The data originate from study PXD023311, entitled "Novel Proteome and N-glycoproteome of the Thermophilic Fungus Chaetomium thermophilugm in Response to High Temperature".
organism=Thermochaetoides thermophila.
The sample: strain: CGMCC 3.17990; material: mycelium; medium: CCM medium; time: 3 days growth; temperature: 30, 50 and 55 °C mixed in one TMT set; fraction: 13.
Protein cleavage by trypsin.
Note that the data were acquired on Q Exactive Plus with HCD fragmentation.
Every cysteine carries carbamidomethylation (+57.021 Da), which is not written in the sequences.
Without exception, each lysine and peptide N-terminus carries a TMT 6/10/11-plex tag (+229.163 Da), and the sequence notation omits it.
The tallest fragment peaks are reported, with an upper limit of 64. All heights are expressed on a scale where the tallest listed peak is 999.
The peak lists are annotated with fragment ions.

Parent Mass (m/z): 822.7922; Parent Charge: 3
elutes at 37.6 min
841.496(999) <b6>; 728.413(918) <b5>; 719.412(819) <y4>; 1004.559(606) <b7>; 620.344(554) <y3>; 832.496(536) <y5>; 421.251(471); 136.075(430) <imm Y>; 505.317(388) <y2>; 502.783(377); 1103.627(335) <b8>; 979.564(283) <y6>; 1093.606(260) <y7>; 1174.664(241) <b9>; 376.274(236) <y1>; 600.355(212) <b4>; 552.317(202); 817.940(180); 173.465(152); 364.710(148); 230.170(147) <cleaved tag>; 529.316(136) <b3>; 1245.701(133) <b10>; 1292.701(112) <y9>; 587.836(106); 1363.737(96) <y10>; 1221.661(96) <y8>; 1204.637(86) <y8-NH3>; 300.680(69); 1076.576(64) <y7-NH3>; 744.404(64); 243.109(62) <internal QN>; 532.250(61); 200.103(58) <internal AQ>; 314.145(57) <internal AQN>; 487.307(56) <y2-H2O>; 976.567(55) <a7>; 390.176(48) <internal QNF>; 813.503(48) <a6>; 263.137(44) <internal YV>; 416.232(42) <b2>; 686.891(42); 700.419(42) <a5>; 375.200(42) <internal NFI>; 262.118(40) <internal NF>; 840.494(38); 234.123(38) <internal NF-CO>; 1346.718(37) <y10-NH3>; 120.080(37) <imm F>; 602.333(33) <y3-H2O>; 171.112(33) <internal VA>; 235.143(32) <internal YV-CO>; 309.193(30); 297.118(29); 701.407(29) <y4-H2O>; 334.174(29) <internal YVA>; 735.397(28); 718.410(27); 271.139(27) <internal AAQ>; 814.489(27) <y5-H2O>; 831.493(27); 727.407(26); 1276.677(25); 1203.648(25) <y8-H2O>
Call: DALAQLYVAAQNFIVDEK
Probability correct: 99%
PTMs: only the fixed ones
Chemical formula: C107[13C]8H182N24[15N]2O33
Theoretical neutral mass: 2465.3572 Da
Precursor mass error: -1.0 ppm
Explained intensity: 80%
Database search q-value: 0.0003
Taxon: Chaetomium thermophilum
Measured neutral mass: 2465.355 Da